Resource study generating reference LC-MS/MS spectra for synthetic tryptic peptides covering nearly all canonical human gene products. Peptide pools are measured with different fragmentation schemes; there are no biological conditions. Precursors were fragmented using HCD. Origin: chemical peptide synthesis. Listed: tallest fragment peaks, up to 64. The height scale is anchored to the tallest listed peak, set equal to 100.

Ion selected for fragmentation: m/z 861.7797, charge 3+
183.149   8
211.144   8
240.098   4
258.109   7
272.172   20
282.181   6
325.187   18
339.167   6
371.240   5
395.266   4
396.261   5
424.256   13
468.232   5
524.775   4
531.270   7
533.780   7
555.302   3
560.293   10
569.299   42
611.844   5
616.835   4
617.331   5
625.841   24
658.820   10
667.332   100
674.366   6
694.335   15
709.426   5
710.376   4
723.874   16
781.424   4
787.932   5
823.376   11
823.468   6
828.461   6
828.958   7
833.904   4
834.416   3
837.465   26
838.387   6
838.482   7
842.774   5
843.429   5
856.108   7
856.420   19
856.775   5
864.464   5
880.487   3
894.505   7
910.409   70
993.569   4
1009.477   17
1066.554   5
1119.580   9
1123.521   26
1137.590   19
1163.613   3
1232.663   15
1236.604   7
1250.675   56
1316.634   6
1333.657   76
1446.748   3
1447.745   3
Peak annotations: y2 +PR at 272.172, y3 +V at 371.240, y4 +C(cam) at 531.270, y5 +Y at 694.335, y6 +E at 823.376, y7 +S at 910.409, y8 +V at 1009.477, y9 +N at 1123.521, y10 +L at 1236.604, y11 +P at 1333.657, y11^2+ at 667.332, y12 +L at 1446.748, y12^2+ at 723.874, y15^2+ +PLA at 864.464, y21^2+ at 1163.613, b2 +EQ at 258.109, b8 at 856.420, b10 +PL at 1066.554, b10^2+ at 533.780, b11 +A at 1137.590, b11^2+ at 569.299, b12 +L at 1250.675, b12^2+ at 625.841, b13^2+ +P at 674.366, b15^2+ +LN at 787.932, b16^2+ +V at 837.465, y11-NH3 at 1316.634, y11-NH3^2+ at 658.820, b2-H2O at 240.098, b3-H2O at 339.167, b9-H2O^2+ at 468.232, b10-H2O^2+ at 524.775, b11-H2O at 1119.580, b11-H2O^2+ at 560.293, b12-H2O at 1232.663, b12-H2O^2+ at 616.835, b12-NH3^2+ at 617.331, b16-H2O^2+ at 828.461, b16-NH3^2+ at 828.958, prec-NH3^3+ at 856.108, int PL-CO at 183.149, int PL at 211.144, int PLA at 282.181, int PLN at 325.187, int PLAL at 395.266, int PLNV at 424.256, y12 13C at 1447.745
Proposed sequence: EQVANKGEPLALPLNVSEYC(cam)VPR
Reliability: almost certain, 99%
Close rivals: none
Mods: carbamidomethylation on C20 | Formula: C113H183N31O36S | Precursor mass error: +0.4 ppm | Explained intensity: 90% | Residues the ladder does not order: E1-Q2, V3-E8, P9-L10, P22-R23